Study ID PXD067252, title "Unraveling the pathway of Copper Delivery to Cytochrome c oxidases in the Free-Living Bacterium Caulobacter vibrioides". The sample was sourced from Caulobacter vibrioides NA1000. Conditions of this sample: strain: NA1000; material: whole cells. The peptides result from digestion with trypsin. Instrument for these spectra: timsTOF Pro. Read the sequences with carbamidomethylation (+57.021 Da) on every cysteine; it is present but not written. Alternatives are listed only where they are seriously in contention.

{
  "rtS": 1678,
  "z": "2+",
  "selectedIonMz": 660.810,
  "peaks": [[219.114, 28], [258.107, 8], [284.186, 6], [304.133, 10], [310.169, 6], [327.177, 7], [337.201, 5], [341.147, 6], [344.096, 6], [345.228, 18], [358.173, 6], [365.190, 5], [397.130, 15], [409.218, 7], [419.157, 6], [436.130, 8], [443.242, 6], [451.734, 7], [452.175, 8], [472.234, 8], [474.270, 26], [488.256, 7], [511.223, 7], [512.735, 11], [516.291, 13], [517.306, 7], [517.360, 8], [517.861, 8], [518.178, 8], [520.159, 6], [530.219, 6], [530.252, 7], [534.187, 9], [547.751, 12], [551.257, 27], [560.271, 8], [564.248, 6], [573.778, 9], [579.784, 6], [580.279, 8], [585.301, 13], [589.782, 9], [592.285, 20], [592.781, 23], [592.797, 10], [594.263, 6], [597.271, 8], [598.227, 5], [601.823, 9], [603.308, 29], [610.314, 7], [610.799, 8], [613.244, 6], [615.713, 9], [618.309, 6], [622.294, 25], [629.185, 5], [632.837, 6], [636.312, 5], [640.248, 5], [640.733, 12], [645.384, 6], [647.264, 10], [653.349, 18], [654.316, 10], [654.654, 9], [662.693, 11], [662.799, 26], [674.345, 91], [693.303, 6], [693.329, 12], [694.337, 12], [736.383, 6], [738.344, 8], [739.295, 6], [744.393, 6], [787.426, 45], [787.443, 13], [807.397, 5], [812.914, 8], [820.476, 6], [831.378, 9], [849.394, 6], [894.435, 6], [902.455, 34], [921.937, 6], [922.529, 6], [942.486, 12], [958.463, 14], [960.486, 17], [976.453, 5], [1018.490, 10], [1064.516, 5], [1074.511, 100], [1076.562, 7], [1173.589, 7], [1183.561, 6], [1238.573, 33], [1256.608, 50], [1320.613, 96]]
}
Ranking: {"M(+15.99)VGDDIAEEGIR": "99%"}
Mods: oxidation on M1
Molecular formula: C53H89N15O22S
Calculated monoisotopic mass: 1319.6027 Da
Cleavages seen: 9 of 11
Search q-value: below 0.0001
Protein: Ferritin-like superfamily protein (CCNA_03593, A0A0H3CDI1)
Protein's organism: Caulobacter vibrioides
Neutral mass: 1319.605 Da
Residues the ladder does not order: G10-R12
Ions assigned: 219.114 is a2 | 304.133 is b3 | 345.228 is y3 | 419.157 is b4 | 451.734 is y8 2+ | 474.270 is y4 | 534.187 is b5 | 585.301 is y5-H2O | 603.308 is y5 | 647.264 is b6 | 674.345 is y6 | 787.426 is y7 | 902.455 is y8 | 1074.511 is y10 | 1173.589 is y11 | 1320.613 is parent